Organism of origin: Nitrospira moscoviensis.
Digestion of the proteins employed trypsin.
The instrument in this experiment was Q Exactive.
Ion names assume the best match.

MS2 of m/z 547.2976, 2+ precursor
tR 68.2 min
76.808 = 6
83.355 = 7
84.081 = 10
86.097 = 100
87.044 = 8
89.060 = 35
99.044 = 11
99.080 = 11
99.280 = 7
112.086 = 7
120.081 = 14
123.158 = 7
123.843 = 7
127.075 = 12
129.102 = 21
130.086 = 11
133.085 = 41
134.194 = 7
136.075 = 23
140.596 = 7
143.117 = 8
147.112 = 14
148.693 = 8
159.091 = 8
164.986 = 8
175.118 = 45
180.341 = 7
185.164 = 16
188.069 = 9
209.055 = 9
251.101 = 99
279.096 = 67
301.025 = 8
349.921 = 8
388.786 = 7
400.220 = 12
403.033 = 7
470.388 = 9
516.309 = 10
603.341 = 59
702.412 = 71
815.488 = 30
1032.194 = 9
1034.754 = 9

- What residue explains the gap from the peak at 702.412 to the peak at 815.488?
  The difference is 113.076, which corresponds to leucine or isoleucine (L/I), residue mass 113.084.

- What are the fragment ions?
  175.118 is y1 +R, 516.309 is y4 +VLE, 603.341 is y5 +S, 702.412 is y6 +V, 815.488 is y7 +I, 279.096 is b2 +DY, 400.220 is y3-NH3, 251.101 is a2, 86.097 is imm L/I, 112.086 is imm R-NH3, 136.075 is imm Y

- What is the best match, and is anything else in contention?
  * DYIVSVLER - 99%

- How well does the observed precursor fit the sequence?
  Calculation gives m/z 547.2980, hence an error of -0.8 ppm.

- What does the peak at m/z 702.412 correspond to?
  The peak at m/z 702.412 is the ion y6, which here means the last 6 residues (VSVLER), charge 1+.